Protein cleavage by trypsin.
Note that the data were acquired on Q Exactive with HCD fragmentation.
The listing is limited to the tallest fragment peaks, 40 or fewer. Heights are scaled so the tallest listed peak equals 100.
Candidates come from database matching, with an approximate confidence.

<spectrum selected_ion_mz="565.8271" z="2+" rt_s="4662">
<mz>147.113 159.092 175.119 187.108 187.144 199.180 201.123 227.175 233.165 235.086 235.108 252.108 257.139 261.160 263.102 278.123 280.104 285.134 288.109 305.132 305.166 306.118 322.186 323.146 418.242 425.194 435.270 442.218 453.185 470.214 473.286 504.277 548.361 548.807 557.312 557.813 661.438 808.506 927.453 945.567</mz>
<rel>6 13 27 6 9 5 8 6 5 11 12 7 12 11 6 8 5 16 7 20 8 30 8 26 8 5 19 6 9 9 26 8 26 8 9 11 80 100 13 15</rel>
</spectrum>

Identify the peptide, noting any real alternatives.
  ANHFLILFR - very high

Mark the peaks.
175.12 y1, 322.19 y2, 435.27 y3, 661.44 y5, 808.51 y6, 945.57 y7, 473.29 y7²⁺, 323.15 b3, 470.21 b4, 418.24 y3-NH3, 305.13 b3-H2O, 306.12 b3-NH3, 453.19 b4-NH3, 442.22 a4, 557.31 p-NH3²⁺, 199.18 int. LI-CO, 227.18 int. LI, 233.17 int. FL-CO, 252.11 int. NH, 257.14 int. HF-CO, 261.16 int. FL, 285.13 int. HF, 557.81 p-NH3²⁺ 13C